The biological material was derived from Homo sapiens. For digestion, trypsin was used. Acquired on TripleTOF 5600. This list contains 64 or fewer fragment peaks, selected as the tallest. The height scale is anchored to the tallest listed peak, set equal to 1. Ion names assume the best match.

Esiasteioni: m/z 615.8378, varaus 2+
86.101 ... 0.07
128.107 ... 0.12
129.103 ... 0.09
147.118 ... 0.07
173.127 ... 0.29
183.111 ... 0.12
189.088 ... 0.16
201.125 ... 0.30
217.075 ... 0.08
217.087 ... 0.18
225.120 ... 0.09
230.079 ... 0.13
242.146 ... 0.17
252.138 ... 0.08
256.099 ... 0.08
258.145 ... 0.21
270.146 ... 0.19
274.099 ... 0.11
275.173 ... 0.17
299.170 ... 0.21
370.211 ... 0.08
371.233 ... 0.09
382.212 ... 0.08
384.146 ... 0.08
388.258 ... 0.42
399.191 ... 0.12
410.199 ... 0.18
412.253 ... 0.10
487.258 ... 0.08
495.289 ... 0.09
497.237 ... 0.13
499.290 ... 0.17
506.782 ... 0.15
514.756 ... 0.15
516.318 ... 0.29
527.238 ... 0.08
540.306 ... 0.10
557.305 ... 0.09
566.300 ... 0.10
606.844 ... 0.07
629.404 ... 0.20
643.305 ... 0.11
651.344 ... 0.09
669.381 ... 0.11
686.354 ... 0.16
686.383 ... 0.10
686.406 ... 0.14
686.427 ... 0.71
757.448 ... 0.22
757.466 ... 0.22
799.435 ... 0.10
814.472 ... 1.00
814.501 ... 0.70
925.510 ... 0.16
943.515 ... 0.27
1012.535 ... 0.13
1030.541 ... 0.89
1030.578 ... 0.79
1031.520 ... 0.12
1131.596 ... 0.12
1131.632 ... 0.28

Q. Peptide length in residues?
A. The peptide has 12 residues.

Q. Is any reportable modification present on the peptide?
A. No, none to report.

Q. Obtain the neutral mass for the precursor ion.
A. First m/z − 1.00728, then × 2: 1229.661 Da.

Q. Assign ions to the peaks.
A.
275.173  y2
388.258  y3
516.318  y4
629.404  y5
686.427  y6
757.448  y7
814.472  y8
943.515  y9
1030.541  y10
1131.596  y11
566.300  y11++
201.125  b2
129.103  y1-H2O
258.145  y2-NH3
371.233  y3-NH3
499.290  y4-NH3
669.381  y6-NH3
925.510  y9-H2O
1012.535  y10-H2O
506.782  y10-H2O++
557.305  y11-H2O++
183.111  b2-H2O
270.146  b3-H2O
399.191  b4-H2O
527.238  b6-H2O
173.127  a2
606.844  precursor-H2O++
189.088  int(TS)
299.170  int(GLQ)
370.211  int(QLQ)
412.253  int(GLQL)

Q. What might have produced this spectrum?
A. VTSEGAGLQLQK 0.99